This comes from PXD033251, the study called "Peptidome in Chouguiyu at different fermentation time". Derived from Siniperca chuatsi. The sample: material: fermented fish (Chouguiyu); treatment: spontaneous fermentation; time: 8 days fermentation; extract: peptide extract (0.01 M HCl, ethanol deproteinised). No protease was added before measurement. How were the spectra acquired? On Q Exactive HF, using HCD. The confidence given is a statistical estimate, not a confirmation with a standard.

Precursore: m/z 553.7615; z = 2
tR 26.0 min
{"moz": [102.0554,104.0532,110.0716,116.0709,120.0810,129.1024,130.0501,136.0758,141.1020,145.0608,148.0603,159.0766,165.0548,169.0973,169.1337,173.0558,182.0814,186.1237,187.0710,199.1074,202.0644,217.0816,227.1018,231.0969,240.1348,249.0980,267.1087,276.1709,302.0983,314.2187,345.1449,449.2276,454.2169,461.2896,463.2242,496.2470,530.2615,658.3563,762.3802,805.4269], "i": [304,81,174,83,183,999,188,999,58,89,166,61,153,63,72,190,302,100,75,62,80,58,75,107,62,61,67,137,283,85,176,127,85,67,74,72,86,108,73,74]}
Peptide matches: {"DGEFKGKYY": "99%"}
Elemental formula: C52H71N11O16
Monoisotopic mass: 1105.5080 Da
Precursor error: +0.4 ppm
Bond coverage: 7 of 8
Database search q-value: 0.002
From protein: creatine kinase (C7ASM1)
Position in protein: 166-174
Measured neutral mass: 1105.508 Da
Order taken from the database: G6-K7
Assignments: 182.0814 is y1 | 345.1449 is y2 | 530.2615 is y4 | 658.3563 is y5 | 805.4269 is y6 | 496.2470 is y8 2+ | 173.0558 is b2 | 302.0983 is b3 | 762.3802 is b7 | 463.2242 is b8 2+ | 454.2169 is b8-H2O 2+ | 145.0608 is a2 | 159.0766 is GE-CO internal | 186.1237 is KG internal | 187.0710 is GE internal | 276.1709 is FK internal | 314.2187 is KGK internal | 461.2896 is FKGK internal | 102.0554 is Imm-E | 120.0810 is Imm-F | 136.0758 is Imm-Y